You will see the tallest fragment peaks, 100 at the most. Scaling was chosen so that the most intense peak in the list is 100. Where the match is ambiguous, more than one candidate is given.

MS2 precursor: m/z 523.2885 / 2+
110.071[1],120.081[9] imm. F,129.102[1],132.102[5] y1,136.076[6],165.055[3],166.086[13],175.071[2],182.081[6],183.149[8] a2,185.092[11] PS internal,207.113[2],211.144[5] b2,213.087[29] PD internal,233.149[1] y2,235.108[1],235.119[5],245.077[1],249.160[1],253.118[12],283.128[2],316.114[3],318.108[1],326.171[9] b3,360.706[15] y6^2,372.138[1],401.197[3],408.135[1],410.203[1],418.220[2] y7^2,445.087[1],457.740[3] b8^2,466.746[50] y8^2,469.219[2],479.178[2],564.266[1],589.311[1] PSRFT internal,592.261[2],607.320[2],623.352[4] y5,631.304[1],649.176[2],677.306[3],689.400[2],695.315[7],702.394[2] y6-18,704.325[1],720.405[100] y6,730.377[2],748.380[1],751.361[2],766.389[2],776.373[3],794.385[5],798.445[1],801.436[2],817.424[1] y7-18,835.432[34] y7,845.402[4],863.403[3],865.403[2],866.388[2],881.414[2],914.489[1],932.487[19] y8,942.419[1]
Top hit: LPDPSRFTL - confident
Mods: none | Calculated mass: 1044.5604 Da | From protein: MAP kinase-activating death domain protein (MADD, Q8WXG6) | Taxon: Homo sapiens | Measured neutral mass: 1044.562 Da | Residues the ladder does not order: S5-F7

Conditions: Sample species: Homo sapiens. Experimental condition: extract: HLA-I bound peptides (immunoprecipitation). Digestion protocol: none (no protease). Measured on Orbitrap Fusion Lumos (HCD).